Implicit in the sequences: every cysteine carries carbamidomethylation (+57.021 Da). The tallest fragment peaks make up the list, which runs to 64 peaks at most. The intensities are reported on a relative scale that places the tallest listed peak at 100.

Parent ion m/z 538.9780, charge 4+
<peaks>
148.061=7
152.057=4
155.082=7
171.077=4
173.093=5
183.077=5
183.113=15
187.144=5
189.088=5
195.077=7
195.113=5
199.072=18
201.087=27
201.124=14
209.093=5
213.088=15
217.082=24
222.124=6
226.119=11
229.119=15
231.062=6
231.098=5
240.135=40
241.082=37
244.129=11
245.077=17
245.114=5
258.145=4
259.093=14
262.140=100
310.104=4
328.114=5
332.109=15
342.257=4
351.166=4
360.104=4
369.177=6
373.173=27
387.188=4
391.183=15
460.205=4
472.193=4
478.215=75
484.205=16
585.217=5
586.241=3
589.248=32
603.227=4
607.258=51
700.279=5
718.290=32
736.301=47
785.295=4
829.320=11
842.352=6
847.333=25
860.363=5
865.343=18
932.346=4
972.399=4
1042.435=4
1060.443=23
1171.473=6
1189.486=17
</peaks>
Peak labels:
262.140,y2
391.183,y3
478.215,y4
607.258,y5
736.301,y6
865.343,y7
258.145,b2
387.188,b3
373.173,b6 2+
860.363,b7
1060.443,b9
1189.486,b10
244.129,y2-H2O
245.114,y2-NH3
460.205,y4-H2O
231.098,y4-NH3 2+
589.248,y5-H2O
718.290,y6-H2O
847.333,y7-H2O
240.135,b2-H2O
369.177,b3-H2O
484.205,b4-H2O
842.352,b7-H2O
1042.435,b9-H2O
1171.473,b10-H2O
586.241,b10-H2O 2+
173.093,internal-EA-CO
183.077,internal-EA-H2O
189.088,internal-ES-CO
199.072,internal-ES-H2O
201.087,internal-EA
201.124,internal-EV-CO
217.082,internal-ES
229.119,internal-EV
231.062,internal-DD
241.082,internal-EE-H2O
245.077,internal-ED
259.093,internal-EE
332.109,internal-SED
360.104,internal-DDE
Peptide call: EKEDKDDEAEVEEESEDK - 0.99
Mods: none
Theoretical neutral mass: 2151.8815 Da
Mass error: +0.6 ppm
Order taken from the database: E1-K2, D4-D6, E8-A9, D17-K18

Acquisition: Enzyme: trypsin. The peptides were measured on Q Exactive.